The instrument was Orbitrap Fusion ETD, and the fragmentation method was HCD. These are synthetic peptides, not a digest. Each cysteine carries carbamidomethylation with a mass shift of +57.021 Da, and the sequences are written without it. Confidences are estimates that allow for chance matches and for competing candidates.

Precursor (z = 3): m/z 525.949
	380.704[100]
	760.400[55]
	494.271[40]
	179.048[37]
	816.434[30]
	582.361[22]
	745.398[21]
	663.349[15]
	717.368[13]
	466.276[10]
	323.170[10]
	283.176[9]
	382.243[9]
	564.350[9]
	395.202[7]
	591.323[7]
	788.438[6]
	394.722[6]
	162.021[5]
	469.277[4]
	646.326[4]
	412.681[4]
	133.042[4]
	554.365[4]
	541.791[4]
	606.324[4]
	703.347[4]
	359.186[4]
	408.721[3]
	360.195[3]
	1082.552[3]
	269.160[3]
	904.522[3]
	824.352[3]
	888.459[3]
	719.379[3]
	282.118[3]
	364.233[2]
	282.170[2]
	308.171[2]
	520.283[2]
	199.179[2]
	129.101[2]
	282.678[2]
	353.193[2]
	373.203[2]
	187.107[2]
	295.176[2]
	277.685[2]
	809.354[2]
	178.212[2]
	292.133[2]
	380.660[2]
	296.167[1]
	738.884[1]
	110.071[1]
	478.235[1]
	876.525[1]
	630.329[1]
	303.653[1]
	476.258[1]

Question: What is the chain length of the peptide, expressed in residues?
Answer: Peptide length = 16 residues.

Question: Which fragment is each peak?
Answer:
- 110.07: imm. H
- 133.04: imm. C(cam)
- 179.05: y1
- 187.11: b2
- 282.12: internal SGH
- 283.18: internal PGK
- 292.13: y2
- 296.17: b6 2+
- 308.17: internal GHL
- 323.17: y6-H2O 2+
- 373.20: b8 2+
- 380.70: y7 2+
- 382.24: internal PGKV
- 395.20: internal SGHL
- 408.72: b9 2+
- 466.28: a5
- 469.28: internal PGKVS
- 476.26: b5-H2O
- 478.24: y4
- 494.27: b5
- 541.79: y11 2+
- 582.36: internal PGKVSI
- 591.32: b6
- 606.32: y5
- 646.33: y6-NH3
- 663.35: y6
- 738.88: y15 2+
- 745.40: b8
- 760.40: y7
- 788.44: a9
- 816.43: b9
- 888.46: y9

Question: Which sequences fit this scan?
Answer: VSGHLPPGAPGKVSIC
Confidence in the match: 99%

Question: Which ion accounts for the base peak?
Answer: What appears at m/z 380.704 is y7 2+, namely the last 7 residues (PGKVSIC), charge 2+.

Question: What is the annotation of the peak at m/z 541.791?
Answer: m/z 541.791: y11 2+, the last 11 residues (PPGAPGKVSIC), charge 2+.

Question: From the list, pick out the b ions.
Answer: b2, b5, b6, b8 and b9.

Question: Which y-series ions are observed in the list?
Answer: y1, y2, y4, y5, y6, y7, y9, y11 and y15.